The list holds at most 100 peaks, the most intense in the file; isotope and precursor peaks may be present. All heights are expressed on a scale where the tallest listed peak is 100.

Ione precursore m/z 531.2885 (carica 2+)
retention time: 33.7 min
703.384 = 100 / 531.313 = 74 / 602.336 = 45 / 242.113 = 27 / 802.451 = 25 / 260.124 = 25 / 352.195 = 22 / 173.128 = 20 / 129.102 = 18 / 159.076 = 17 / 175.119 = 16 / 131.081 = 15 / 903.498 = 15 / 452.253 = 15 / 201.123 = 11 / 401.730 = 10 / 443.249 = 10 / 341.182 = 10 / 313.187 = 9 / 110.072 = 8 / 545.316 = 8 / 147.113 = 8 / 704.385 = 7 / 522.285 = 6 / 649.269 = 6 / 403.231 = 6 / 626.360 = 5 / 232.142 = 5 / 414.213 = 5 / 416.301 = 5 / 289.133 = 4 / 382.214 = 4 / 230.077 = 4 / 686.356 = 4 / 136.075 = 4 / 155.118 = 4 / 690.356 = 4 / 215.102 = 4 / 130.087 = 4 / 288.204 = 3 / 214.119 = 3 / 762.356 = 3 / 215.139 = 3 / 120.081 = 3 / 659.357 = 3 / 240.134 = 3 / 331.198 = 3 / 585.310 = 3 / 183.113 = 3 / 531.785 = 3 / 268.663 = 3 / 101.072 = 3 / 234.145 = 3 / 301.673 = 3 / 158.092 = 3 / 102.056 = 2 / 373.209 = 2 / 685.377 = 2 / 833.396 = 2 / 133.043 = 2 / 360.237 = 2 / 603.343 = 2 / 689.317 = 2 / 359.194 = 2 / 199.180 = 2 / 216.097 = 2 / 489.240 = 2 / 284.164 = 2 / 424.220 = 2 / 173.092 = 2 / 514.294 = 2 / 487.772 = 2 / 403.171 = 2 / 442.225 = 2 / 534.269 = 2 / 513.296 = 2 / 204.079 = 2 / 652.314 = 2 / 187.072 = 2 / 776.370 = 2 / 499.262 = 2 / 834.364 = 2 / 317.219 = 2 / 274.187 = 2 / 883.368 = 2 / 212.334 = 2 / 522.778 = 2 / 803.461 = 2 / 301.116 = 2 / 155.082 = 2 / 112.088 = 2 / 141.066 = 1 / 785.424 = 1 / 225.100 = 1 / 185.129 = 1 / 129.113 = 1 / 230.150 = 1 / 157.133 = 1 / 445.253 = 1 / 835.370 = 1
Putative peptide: SATVTGGQKGR [firm, 99%]
PTMs: none; Formula: C42H76N16O16; Theoretical neutral mass: 1060.5625 Da; Bonds covered: 9 of 10; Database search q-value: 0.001; Taxon: Mus musculus; Measured neutral mass: 1060.562 Da; Cleavage: one end was not made by the enzyme; Residues whose order the peaks leave open: G7-Q8
Peak labels: 101.072 [Q immonium], 112.088 [R-NH3 immonium], 129.113 [R immonium], 131.081 [a2], 141.066 [b2-H2O], 155.082 [int. AT-H2O], 158.092 [y1-NH3], 159.076 [b2], 173.092 [int. AT], 173.128 [int. TV-CO], 175.119 [y1], 183.113 [int. TV-H2O], 201.123 [int. TV], 216.097 [int. TGG], 232.142 [y2], 242.113 [b3-H2O], 260.124 [b3], 301.673 [y6++], 331.198 [a4], 341.182 [b4-H2O], 352.195 [y7++], 359.194 [b4], 360.237 [y3], 373.209 [int. ATVT], 401.730 [y8++], 442.225 [b5-H2O], 443.249 [y9-H2O++], 452.253 [y9++], 487.772 [y10++], 522.285 [precursor-H2O++], 522.778 [precursor-NH3++], 545.316 [y5], 585.310 [y6-NH3], 602.336 [y6], 603.343 [y6 isotope], 685.377 [y7-H2O], 686.356 [y7-NH3], 703.384 [y7], 704.385 [y7 isotope], 785.424 [y8-NH3], 802.451 [y8], 803.461 [y8 isotope], 903.498 [y9]

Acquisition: In terms of species, the sample is from Mus musculus. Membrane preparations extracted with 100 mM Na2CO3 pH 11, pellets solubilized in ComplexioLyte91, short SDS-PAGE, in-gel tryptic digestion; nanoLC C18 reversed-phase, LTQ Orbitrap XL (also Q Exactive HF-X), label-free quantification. Proteins were subjected to digestion with trypsin.